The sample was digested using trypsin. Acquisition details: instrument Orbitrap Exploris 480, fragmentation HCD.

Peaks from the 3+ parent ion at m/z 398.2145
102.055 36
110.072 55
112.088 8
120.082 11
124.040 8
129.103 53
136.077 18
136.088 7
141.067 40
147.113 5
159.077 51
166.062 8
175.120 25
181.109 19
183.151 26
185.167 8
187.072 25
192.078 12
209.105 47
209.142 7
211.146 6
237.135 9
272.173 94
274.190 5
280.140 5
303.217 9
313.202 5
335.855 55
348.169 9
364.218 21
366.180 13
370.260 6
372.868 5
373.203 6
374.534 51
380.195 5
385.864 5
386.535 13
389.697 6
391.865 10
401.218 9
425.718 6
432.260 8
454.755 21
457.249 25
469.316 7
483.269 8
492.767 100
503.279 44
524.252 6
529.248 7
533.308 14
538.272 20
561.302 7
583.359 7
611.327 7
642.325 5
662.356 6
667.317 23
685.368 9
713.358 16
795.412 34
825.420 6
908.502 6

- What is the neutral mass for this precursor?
  (m/z − 1.00728) × 3 = 1191.622 Da.

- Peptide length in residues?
  Residues: 11.

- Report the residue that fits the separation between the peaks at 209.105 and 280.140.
  Difference 71.035, in line with alanine (A) (residue mass 71.037).

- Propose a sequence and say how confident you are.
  {"AHAADVAREPR": 0.99}

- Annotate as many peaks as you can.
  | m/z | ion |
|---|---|
| 102.06 | imm(E) |
| 110.07 | imm(H) |
| 112.09 | imm(R-NH3) |
| 175.12 | y1 |
| 181.11 | a2 |
| 209.11 | b2 |
| 272.17 | y2 |
| 280.14 | b3 |
| 364.22 | y6²⁺ |
| 374.53 | y10³⁺ |
| 401.22 | y3 |
| 457.25 | y8²⁺ |
| 492.77 | y9²⁺ |
| 561.30 | y10²⁺ |
| 611.33 | y5-NH3 |
| 825.42 | y7-NH3 |